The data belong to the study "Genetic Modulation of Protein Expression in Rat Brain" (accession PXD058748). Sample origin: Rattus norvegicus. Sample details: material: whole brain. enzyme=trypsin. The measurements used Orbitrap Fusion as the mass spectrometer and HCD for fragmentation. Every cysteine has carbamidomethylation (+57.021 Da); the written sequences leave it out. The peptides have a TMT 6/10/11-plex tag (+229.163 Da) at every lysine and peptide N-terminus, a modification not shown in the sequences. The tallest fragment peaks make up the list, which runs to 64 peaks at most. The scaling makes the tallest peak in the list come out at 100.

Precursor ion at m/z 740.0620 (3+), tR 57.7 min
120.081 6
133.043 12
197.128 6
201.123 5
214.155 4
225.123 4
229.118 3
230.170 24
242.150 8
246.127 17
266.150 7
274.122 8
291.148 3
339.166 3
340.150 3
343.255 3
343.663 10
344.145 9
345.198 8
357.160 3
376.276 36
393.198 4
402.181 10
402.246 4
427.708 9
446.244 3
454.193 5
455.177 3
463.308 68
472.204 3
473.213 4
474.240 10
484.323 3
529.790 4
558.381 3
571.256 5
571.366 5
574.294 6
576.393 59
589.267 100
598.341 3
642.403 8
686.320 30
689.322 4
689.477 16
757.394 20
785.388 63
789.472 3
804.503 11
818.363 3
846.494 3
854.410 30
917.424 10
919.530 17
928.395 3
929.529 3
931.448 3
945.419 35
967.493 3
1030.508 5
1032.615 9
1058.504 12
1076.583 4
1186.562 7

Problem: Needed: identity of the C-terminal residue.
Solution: Lysine, i.e. K.

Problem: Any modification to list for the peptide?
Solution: The answer is no.

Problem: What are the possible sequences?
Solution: DEDPVCLQLDDILSK (0.99)

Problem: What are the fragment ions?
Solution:
ion	m/z
Imm-C(cam)	133.04
PV internal	197.13
LS internal	201.12
LQ-CO internal	214.16
LD internal	229.12
cleaved tag	230.17
LQ internal	242.15
CL-CO internal	246.13
CL internal	274.12
LDD internal	344.15
b1	345.20
PVC internal	357.16
y1	376.28
CLQ internal	402.18
a2	446.24
y2	463.31
QLDD internal	472.20
b2	474.24
y3-H2O	558.38
b3-H2O	571.26
y3	576.39
b3	589.27
b4	686.32
y4	689.48
a5	757.39
b5	785.39
y5	804.50
a6	917.42
y6	919.53
b6	945.42
a7	1030.51
y7	1032.62
b7	1058.50
b8	1186.56

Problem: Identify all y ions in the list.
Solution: y1, y2, y3, y4, y5, y6 and y7.

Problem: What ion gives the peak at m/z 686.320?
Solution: m/z 686.320 is b4: the first 4 residues (DEDP), charge 1+.

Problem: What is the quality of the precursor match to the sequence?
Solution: The calculated m/z equals 740.0608; accordingly, the error equals +1.7 ppm.

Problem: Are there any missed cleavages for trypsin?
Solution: Zero.